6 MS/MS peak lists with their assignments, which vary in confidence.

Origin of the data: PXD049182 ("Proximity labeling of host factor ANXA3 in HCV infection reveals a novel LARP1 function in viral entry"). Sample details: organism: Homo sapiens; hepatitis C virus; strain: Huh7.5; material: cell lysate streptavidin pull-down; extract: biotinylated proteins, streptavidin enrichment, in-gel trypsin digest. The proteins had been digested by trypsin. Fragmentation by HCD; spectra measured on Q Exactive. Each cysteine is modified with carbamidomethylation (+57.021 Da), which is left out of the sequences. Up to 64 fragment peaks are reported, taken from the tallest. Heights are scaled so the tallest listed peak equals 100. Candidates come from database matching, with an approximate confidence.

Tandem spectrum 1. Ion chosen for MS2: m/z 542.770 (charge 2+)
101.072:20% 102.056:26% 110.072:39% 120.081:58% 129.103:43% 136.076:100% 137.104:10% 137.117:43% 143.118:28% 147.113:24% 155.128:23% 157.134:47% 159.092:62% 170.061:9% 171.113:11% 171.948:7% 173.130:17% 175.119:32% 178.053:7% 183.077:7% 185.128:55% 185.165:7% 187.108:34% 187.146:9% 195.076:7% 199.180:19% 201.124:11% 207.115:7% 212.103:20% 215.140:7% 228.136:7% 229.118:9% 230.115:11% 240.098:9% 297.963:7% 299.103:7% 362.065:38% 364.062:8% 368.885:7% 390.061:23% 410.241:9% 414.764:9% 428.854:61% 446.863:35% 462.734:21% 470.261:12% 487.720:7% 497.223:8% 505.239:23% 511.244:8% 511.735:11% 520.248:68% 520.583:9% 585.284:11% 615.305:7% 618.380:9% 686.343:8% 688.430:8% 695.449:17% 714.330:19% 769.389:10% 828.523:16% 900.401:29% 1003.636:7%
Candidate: ALWEDEGVR[Label:13C(6)15N(4)]
Reliability: moderate, 80%
Close rivals: another sequence or form - very weak, 20%
Ion assignments:
E immonium	102.056
a2	157.134
W immonium	159.092
b2	185.128
y4	470.261
y5	585.284
y6	714.330
b8	900.401

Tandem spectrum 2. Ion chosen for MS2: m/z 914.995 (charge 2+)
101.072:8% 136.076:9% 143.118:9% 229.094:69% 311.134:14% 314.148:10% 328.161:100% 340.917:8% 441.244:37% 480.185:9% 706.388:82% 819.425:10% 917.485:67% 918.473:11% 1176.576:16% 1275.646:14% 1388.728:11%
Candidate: NNVLIVCVPNPPIDEK[Label:13C(6)15N(2)]
Reliability: strong, 90%
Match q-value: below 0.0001
Ion assignments:
b2	229.094
b3-NH3	311.134
b3	328.161
b4	441.244
y6	706.388
y8	917.485
y10	1176.576
y11	1275.646
y12	1388.728

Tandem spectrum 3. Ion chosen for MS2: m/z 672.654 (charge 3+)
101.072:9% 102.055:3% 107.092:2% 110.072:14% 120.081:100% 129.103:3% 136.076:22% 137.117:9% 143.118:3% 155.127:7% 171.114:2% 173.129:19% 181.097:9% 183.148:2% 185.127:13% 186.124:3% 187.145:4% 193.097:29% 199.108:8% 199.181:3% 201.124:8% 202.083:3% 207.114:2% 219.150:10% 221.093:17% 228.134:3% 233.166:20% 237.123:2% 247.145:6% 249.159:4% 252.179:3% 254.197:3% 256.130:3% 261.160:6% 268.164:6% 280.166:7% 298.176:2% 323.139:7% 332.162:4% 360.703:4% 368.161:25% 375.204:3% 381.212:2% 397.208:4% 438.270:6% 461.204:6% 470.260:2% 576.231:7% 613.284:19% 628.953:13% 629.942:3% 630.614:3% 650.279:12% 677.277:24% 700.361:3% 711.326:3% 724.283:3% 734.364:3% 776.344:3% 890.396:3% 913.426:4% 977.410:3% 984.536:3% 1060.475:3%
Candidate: GYFVQPTVFSNVTDEM[Oxidation]R[Label:13C(6)15N(4)]
Reliability: very strong, 99%
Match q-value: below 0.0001
Ion assignments:
Q immonium	101.072
E immonium	102.055
F immonium	120.081
Y immonium	136.076
internal PT-CO	171.114
internal TV-CO	173.129
internal PT-H2O	181.097
y1	185.127
a2	193.097
internal PT	199.108
internal TV	201.124
internal SN	202.083
internal FV-CO	219.150
b2	221.093
internal VQ	228.134
internal FV	247.145
y2-CH4SO	268.164
internal PTV-H2O	280.166
internal PTV	298.176
y2	332.162
b3	368.161
internal FVQ	375.204
y3-CH4SO	397.208
y3	461.204
y4	576.231
y5-CH4SO	613.284
y5	677.277
y12++	711.326
y6	776.344
y7	890.396
y8-CH4SO	913.426
y8	977.410

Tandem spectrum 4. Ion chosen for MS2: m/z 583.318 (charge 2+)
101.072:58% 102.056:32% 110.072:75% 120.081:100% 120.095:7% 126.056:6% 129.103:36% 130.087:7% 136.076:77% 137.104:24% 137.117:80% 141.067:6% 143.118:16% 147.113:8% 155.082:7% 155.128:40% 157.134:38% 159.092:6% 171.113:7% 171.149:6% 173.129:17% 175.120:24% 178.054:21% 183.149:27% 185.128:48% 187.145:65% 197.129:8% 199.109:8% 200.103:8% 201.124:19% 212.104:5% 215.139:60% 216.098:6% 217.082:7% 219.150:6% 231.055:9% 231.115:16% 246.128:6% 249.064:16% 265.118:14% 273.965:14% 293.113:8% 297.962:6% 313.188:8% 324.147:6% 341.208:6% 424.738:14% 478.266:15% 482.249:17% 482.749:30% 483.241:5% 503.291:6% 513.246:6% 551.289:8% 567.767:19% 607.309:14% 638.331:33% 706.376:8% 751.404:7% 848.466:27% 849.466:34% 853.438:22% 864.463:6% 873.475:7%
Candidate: LAQFVEHWK[Label:13C(6)15N(2)]
Reliability: very strong, 99%
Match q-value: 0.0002
Ion assignments:
Q immonium	101.072
E immonium	102.056
H immonium	110.072
F immonium	120.081
y1-H2O	137.117
y1	155.128
a2	157.134
W immonium	159.092
b2	185.128
b3	313.188
y2	341.208
y3	478.266
y7-H2O++	482.249
y7-NH3++	482.749
internal FVEH	513.246
y4	607.309
y5	706.376
y6	853.438

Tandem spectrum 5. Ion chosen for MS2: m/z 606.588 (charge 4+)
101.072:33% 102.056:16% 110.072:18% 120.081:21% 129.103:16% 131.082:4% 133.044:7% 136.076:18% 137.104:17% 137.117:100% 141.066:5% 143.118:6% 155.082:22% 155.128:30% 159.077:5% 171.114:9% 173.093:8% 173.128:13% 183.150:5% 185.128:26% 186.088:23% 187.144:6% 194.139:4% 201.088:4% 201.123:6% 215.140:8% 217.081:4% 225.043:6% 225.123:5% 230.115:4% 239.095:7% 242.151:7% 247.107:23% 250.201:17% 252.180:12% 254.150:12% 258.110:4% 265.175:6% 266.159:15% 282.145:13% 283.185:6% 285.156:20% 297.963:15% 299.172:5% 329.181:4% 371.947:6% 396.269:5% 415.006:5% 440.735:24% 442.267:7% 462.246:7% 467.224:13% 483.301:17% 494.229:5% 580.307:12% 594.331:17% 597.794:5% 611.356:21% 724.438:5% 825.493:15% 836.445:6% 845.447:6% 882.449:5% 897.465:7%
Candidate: EAVGQLK[Label:13C(6)15N(2)]PTGK[Label:13C(6)15N(2)]EDTQTLQSLQK[Label:13C(6)15N(2)]
Reliability: strong, 90%
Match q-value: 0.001
Ion assignments:
Q immonium	101.072
a1	102.056
y1-H2O	137.117
y1	155.128
a2	173.093
b2	201.088
y4++	242.151
y2-H2O	265.175
y2-NH3	266.159
b3-H2O	282.145
y2	283.185
internal VGQ	285.156
internal GQL	299.172
internal LQS	329.181
y3	396.269
internal LQSL	442.267
b5-H2O	467.224
y4	483.301
b6-H2O	580.307
y5-NH3	594.331
y5	611.356
y6	724.438
y7	825.493
y15-H2O++	836.445
y15++	845.447

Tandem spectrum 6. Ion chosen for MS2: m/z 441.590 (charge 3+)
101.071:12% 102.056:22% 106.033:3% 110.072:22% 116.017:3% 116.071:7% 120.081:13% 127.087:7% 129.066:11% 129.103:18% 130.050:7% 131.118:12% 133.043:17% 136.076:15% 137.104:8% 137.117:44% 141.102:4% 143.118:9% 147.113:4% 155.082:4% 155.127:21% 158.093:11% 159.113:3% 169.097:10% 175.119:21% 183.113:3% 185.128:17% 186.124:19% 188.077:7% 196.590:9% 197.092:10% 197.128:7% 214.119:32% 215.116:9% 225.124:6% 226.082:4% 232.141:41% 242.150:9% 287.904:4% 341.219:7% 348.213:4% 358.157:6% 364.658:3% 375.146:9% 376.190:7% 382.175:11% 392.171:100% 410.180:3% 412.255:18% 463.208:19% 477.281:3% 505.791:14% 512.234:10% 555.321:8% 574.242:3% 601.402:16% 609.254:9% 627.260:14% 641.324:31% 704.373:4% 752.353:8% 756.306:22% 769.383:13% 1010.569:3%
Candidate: VNVGAGSHPNK[Label:13C(6)15N(2)]VK[Label:13C(6)15N(2)]
Reliability: moderate, 70%
Close rivals: another sequence or form - very weak, 30%
Ion assignments:
H immonium	110.072
y1-H2O	137.117
y1	155.127
a2	186.124
b2-NH3	197.092
b2	214.119
y9++	477.281
y10++	505.791
y11++	555.321
y5	601.402
y10	1010.569